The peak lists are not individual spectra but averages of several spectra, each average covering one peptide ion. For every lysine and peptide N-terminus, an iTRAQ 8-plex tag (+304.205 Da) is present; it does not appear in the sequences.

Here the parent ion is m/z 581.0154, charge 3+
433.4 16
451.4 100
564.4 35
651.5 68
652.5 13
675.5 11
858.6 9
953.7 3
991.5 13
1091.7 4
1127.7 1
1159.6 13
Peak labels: 451.4 = y1, 564.4 = y2, 651.5 = y3, 675.5 = b3, 991.5 = b6, 1159.6 = b8-H2O, 433.4 = b1 or y1-H2O, 652.5 = y3 isotope
Likeliest peptide: QLETTNVSLK
P(correct): 99%
Close rivals: none close
PTMs: only the fixed ones | Calculated monoisotopic mass: 1740.0243 Da | Matched intensity: 94% | Bonds covered: 5 of 9 | Source protein: GDP-mannose 3,5-epimerase (At5g28840, Q93VR3) | Residues: 152-161 | Protein's organism: Arabidopsis thaliana

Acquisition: The sample originates from Arabidopsis thaliana. The data were collected using CID fragmentation. Low-resolution MS/MS; allow 0.5 m/z on fragment masses.